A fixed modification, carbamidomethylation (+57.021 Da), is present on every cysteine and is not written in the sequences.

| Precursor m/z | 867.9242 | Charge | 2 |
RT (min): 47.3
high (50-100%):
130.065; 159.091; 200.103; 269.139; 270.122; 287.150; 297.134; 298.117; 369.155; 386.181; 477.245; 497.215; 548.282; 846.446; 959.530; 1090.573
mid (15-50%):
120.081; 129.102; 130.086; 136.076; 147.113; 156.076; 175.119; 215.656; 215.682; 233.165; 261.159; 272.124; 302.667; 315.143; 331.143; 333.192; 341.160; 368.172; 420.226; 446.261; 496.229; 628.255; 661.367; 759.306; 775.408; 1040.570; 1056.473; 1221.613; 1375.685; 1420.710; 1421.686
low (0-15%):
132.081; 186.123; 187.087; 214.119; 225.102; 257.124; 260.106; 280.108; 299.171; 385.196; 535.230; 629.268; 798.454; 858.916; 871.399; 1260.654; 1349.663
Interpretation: QWAQMMLANIAGSWK
Confidence: confident
Next best: none close
Mods: none
Elemental formula: C78H119N21O20S2
Monoisotopic mass: 1733.8382 Da
Precursor mass error: -2.5 ppm
Cleavages seen: 13 of 14
Protein: Alpha-1,4 glucan phosphorylase (EmuJ_000501500, A0A068XZS0)
Organism: Echinococcus multilocularis
Precursor neutral mass: 1733.834 Da
Order taken from the database: Q1-W2
Ion assignments: 129.102 is y1-H2O | 130.086 is y1-NH3 | 147.113 is y1 | 159.091 is imm. W | 200.103 is int. AQ | 260.106 is int. QM | 287.150 is a2 | 297.134 is b2-H2O | 298.117 is b2-NH3 | 299.171 is int. LAN | 315.143 is b2 | 331.143 is int. AQM | 333.192 is y2 | 368.172 is b3-H2O | 369.155 is b3-NH3 | 386.181 is b3 | 420.226 is y3 | 477.245 is y4 | 496.229 is b4-H2O | 497.215 is b4-NH3 | 548.282 is y5 | 628.255 is b5-NH3 | 661.367 is y6 | 775.408 is y7 | 846.446 is y8 | 858.916 is p-H2O²⁺ | 871.399 is b7-H2O | 959.530 is y9 | 1056.473 is b9-H2O | 1090.573 is y10 | 1221.613 is y11 | 1349.663 is y12 | 1420.710 is y13

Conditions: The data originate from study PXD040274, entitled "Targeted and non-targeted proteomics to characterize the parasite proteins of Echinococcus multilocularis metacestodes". Organism(s): Echinococcus multilocularis. Cleavage enzyme: trypsin. Dissociation method: HCD.